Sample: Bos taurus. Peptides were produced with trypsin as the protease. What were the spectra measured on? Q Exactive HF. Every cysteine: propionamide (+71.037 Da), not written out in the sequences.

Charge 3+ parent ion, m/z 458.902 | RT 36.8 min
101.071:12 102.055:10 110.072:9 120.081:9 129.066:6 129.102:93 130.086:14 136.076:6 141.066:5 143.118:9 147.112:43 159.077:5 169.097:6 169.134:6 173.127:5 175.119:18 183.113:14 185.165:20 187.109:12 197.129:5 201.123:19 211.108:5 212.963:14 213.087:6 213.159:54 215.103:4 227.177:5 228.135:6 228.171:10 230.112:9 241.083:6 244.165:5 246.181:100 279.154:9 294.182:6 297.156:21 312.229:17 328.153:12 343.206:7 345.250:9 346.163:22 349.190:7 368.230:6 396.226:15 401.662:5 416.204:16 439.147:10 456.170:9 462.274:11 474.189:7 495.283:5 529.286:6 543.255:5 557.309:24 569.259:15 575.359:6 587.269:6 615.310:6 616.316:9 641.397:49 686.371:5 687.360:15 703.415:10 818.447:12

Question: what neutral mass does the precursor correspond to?
Neutral mass = 3 × (m/z − 1.00728) = 1373.684 Da.

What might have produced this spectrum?
1. QEESLM(+15.99)PAQVVK [secure, 99%]

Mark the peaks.
y1+ = 147.112, y2+ = 246.181, y3+ = 345.250, y3++ = 173.127, y6+ = 641.397, b4+ = 474.189, b5+ = 587.269, y1-H2O+ = 129.102, y1-NH3+ = 130.086, y2-H2O+ = 228.171, y11-NH3++ = 615.310, b2-NH3+ = 241.083, b4-H2O+ = 456.170, b5-H2O+ = 569.259, a1+ = 101.071, a2+ = 230.112, PAQ internal = 297.156, PAQV internal = 396.226, Imm-E = 102.055